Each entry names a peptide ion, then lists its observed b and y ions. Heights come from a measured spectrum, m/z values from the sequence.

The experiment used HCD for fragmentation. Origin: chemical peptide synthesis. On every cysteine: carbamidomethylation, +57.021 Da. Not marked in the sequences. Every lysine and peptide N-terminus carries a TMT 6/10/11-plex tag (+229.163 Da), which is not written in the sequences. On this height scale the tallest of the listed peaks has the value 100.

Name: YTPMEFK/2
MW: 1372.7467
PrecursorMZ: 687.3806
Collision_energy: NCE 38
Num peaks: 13
376.2757 76 y(1)
393.2336 100 b(1)
440.7436 4 y(5)^2+
491.2675 1 y(6)^2+
494.2812 74 b(2)
523.3442 50 y(2)
652.3867 21 y(3)
722.3745 12 b(4)
783.4272 9 y(4)
851.4171 17 b(5)
880.4800 70 y(5)
981.5276 20 y(6)
998.4855 4 b(6)

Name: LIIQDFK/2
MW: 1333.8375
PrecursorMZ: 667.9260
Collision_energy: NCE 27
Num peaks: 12
343.2543 100 b(1)
376.2757 9 y(1)
456.3383 46 b(2)
523.3442 98 y(2)
569.4224 30 b(3)
638.3711 19 y(3)
697.4810 14 b(4)
766.4297 25 y(4)
812.5079 65 b(5)
879.5137 34 y(5)
959.5764 5 b(6)
992.5978 26 y(6)

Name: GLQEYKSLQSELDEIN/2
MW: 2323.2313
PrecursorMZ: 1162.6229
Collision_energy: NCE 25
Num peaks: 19
287.1917 1 b(1)
400.2757 2 b(2)
528.3343 4 b(3)
603.2985 1 y(5)
657.3769 7 b(4)
689.4108 2 b(8)^2+
753.4401 11 b(9)^2+
796.9561 5 b(10)^2+
819.3730 3 y(7)
820.4402 2 b(5)
861.4774 17 b(11)^2+
918.0194 19 b(12)^2+
947.4316 1 y(8)
975.5328 58 b(13)^2+
1040.0542 59 b(14)^2+
1096.5962 100 b(15)^2+
1177.6981 4 b(6)
1377.8142 3 b(8)
1505.8728 2 b(9)

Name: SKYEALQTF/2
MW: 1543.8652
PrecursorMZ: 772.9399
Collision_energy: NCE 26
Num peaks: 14
166.0863 4 y(1)
267.1339 6 y(2)
395.1925 3 y(3)
483.7867 12 b(4)^2+
519.3052 13 b(5)^2+
575.8472 30 b(6)^2+
639.8765 100 b(7)^2+
674.4601 2 b(2)
690.4004 63 b(8)^2+
837.5234 1 b(3)
966.5660 6 b(4)
1037.6031 9 b(5)
1150.6873 17 b(6)
1278.7458 7 b(7)

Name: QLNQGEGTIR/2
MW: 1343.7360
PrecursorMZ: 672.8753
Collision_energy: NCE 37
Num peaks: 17
175.1190 95 y(1)
288.2030 13 y(2)
358.2288 100 b(1)
389.2507 4 y(3)
446.2722 78 y(4)
471.3128 41 b(2)
575.3148 5 y(5)
585.3558 42 b(3)
632.3362 23 y(6)
713.4144 36 b(4)
760.3948 18 y(7)
770.4358 25 b(5)
874.4377 47 y(8)
899.4784 51 b(6)
956.4999 25 b(7)
987.5218 73 y(9)
1057.5476 40 b(8)

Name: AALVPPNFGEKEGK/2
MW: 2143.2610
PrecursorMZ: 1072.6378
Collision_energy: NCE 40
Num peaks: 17
301.2073 22 b(1)
372.2444 76 b(2)
376.2757 8 y(1)
433.2972 9 y(2)
485.3285 100 b(3)
562.3398 5 y(3)
584.3969 31 b(4)
626.8687 1 y(7)^2+
683.8902 1 y(8)^2+
732.4166 9 y(9)^2+
780.9429 14 y(10)^2+
919.5977 9 y(4)
1105.6617 6 y(6)
1252.7301 4 y(7)
1366.7731 5 y(8)
1463.8258 9 y(9)
1560.8787 19 y(10)

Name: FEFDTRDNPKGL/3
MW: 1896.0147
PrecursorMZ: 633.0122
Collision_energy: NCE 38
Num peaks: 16
322.2206 2 y(4)^2+
377.2386 4 b(1)
506.2812 7 b(2)
513.2663 1 b(6)^2+
514.8062 1 y(7)^2+
546.3813 2 y(3)
565.3300 100 y(8)^2+
570.7798 5 b(7)^2+
627.8013 2 b(8)^2+
643.4340 10 y(4)
653.3496 4 b(3)
696.3777 5 y(10)^2+
757.4769 5 y(5)
760.8990 3 y(11)^2+
768.3766 45 b(4)
869.4243 2 b(5)

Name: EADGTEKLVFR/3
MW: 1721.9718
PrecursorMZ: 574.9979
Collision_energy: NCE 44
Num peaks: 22
175.1190 100 y(1)
322.1874 21 y(2)
359.2128 40 b(1)
421.2558 13 y(3)
430.2499 18 b(2)
446.3025 8 y(5)^2+
510.8238 5 y(6)^2+
534.3398 12 y(4)
545.2769 69 b(3)
561.3477 2 y(7)^2+
589.8584 49 y(8)^2+
595.3269 75 b(7)^2+
602.2983 20 b(4)
647.3718 8 y(9)^2+
651.8689 23 b(8)^2+
682.8904 11 y(10)^2+
701.4031 10 b(9)^2+
703.3460 15 b(5)
774.9373 8 b(10)^2+
832.3886 17 b(6)
891.5977 3 y(5)
1178.7095 3 y(8)